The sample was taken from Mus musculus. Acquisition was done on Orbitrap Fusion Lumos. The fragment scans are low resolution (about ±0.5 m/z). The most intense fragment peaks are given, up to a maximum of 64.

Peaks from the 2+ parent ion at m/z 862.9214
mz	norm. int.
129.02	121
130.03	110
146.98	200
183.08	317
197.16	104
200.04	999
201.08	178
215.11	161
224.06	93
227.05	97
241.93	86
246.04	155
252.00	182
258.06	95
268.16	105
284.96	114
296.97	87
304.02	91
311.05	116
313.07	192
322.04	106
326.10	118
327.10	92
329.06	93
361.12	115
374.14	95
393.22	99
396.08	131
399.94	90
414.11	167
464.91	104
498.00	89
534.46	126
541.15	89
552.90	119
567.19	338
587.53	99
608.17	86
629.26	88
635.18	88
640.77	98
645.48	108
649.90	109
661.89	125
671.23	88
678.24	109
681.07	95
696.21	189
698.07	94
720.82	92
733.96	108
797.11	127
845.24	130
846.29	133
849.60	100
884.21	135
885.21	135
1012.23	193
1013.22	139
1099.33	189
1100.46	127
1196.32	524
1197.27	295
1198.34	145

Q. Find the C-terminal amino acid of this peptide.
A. K (lysine).

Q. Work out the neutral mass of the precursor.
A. Using (m/z − 1.00728) × 2, the mass is 1723.828 Da.

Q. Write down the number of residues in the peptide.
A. 16 residues in total.

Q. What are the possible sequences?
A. (+42.01)-GKSLTPSKSTPDGT(+79.97)VK
Certainty: 0.90
Close rivals: (+42.01)-GKSLTPSKST(+79.97)PDGTVK, 0.05
Too few site-determining ions to place the modification firmly.

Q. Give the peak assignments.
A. 129.02 = y1-H2O; 146.98 = y1; 200.04 = a2; 246.04 = y2; 296.97 = b3-H2O; 329.06 = y3-H3PO4; 608.17 = b6-H2O; 696.21 = b7-NH3 or y6; 797.11 = y7; 884.21 = y8; 1012.23 = y9; 1013.22 = y9 iso1; 1099.33 = y10; 1100.46 = y10 iso1; 1196.32 = y11; 1197.27 = y11 iso1

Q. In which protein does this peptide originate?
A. Breast cancer type 2 susceptibility protein homolog (Brca2, P97929), residues 2249 to 2264.

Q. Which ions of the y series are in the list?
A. y1, y2, y7, y8, y9, y10 and y11.